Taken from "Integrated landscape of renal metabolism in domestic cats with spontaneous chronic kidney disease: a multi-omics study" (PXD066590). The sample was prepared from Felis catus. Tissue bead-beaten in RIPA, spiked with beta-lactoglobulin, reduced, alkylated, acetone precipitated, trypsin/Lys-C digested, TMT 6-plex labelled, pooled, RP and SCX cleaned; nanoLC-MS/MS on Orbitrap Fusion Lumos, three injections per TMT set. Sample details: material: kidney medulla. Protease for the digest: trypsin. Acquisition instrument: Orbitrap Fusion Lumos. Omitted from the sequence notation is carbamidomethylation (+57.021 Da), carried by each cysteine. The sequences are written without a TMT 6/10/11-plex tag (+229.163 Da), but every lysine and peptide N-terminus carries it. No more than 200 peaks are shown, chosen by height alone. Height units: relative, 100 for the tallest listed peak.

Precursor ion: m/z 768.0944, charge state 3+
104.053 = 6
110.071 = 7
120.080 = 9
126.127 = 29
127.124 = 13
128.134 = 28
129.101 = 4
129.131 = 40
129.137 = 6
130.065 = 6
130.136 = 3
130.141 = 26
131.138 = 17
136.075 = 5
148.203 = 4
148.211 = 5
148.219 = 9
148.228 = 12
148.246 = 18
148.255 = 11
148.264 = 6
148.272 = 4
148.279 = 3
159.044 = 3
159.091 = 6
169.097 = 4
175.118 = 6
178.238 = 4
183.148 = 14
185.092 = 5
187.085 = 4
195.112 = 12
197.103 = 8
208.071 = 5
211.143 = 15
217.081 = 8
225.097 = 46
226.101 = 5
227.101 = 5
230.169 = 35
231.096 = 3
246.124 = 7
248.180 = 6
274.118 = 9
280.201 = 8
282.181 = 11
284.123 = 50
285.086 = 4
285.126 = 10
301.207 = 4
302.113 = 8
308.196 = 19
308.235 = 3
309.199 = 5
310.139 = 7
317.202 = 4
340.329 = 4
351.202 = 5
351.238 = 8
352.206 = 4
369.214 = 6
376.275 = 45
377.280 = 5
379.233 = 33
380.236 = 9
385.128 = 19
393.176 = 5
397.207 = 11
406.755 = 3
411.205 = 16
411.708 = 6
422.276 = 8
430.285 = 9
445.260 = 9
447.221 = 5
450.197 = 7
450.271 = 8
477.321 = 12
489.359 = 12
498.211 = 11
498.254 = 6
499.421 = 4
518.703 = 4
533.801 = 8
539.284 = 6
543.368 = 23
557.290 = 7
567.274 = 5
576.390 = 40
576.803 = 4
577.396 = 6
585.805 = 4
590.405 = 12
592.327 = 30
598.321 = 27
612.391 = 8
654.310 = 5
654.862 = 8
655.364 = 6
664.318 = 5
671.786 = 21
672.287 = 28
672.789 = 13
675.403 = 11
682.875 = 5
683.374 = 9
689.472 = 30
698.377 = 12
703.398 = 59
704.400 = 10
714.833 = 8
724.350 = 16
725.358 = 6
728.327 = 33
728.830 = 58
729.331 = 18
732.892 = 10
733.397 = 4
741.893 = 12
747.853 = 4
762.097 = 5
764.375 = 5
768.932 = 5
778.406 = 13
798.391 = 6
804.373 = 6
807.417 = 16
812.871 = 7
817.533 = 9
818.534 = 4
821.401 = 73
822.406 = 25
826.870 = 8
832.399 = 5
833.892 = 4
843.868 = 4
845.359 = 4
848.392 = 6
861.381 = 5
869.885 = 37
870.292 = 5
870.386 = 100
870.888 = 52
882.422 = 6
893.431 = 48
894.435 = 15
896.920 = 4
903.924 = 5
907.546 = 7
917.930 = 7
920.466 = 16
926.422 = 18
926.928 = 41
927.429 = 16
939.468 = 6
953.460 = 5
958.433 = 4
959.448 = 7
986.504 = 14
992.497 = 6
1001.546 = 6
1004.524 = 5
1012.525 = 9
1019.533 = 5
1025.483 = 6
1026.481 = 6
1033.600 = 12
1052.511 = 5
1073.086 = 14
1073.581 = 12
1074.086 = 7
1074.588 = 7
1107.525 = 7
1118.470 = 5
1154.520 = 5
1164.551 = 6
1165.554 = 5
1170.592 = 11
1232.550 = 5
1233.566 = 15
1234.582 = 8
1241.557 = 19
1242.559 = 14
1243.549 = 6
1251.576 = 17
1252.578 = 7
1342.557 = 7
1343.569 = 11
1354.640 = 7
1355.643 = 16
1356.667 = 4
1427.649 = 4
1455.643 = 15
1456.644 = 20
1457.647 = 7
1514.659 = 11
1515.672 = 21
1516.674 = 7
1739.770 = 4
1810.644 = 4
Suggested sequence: SLLCPPDTGVSEQLSLK
Conf.: near certain
Chemical formula: C95[13C]8H174N22[15N]2O32S; Theoretical neutral mass: 2301.2656 Da; Precursor error: -1.8 ppm; Intensity explained: 20%; Backbone bonds with an ion: 12 of 16; Source protein: Alpha-2-macroglobulin (A2M, A0ABI7YCN6); Residues whose order the peaks leave open: P5-D7, T8-G9, S11-E12
Fragment assignments: 126.127 (reporter ion), 127.124 (reporter ion), 128.134 (reporter ion), 129.131 (reporter ion), 129.137 (reporter ion), 130.136 (reporter ion), 130.141 (reporter ion), 131.138 (reporter ion), 230.169 (intact tag), 317.202 (b1), 376.275 (y1), 377.280 (y1 13C), 430.285 (b2), 489.359 (y2), 543.368 (b3), 576.390 (y3), 577.396 (y3 13C), 675.403 (a4), 689.472 (y4), 703.398 (b4), 704.400 (b4 13C), 762.097 (p-H2O+++), 817.533 (y5), 818.534 (y5 13C), 1012.525 (b7), 1033.600 (y7), 1170.592 (b9)